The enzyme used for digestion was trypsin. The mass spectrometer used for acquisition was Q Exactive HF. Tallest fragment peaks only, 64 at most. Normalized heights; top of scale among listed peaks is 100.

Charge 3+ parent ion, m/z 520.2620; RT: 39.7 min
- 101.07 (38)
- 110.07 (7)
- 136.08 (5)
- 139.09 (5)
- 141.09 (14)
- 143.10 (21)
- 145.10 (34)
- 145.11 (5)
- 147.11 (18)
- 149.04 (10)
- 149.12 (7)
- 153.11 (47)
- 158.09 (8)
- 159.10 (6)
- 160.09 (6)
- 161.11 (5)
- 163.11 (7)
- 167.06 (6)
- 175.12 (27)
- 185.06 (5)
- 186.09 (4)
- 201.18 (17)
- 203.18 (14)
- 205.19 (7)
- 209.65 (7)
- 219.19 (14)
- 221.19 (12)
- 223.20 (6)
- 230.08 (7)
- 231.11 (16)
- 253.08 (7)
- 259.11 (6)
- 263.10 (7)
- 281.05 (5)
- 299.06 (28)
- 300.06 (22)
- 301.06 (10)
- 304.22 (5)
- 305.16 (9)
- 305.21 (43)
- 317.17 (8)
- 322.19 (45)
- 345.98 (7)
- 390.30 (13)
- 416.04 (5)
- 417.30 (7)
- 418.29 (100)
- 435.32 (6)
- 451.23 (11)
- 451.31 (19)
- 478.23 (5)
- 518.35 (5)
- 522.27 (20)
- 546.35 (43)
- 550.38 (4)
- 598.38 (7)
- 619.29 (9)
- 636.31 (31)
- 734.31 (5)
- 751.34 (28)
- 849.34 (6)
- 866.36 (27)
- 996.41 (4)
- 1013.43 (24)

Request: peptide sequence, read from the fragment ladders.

Precursor neutral mass is 1557.764 Da (m/z 520.2620, charge state 3+).

y series | from C-terminus | start H2O + H+ (19.018):
y1 175.12: +156.10 = R
y2 322.19: +147.07 = F
y3 451.23: +129.04 = E
y4 522.27: +71.04 = A
y5 636.31: +114.04 = N
y6 751.34: +115.03 = D
y7 866.36: +115.02 = D
y8 1013.43: +147.07 = F
Delta (MH+ - last y): 545.34 = perhaps L/I + Q, after taking off the terminal +304.21 (order unknown)

The b series goes from the N-terminus, and its starting value is a proton (1.007):
b1 418.29: +417.28 = L/I with the terminal +304.21
b2 546.35: +128.06 = Q

The match is the peptide [+304.2054]-IQFDDNAEFR. Its calculated mass is 1557.773 Da. The ladders do not distinguish L from I.

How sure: confident
Peak annotations: Imm-Q (101.07) | y1-NH3+ (158.09) | y1+ (175.12) | internal NA (186.09) | internal DN (230.08) | internal FD (263.10) | y2-NH3+ (305.16) | y2+ (322.19) | a1+ (390.30) | b1+ (418.29) | y3+ (451.23) | a2+ (518.35) | y4+ (522.27) | b2+ (546.35) | y5-NH3+ (619.29) | y5+ (636.31) | y6-NH3+ (734.31) | y6+ (751.34) | y7+ (866.36) | y8-NH3+ (996.41) | y8+ (1013.43)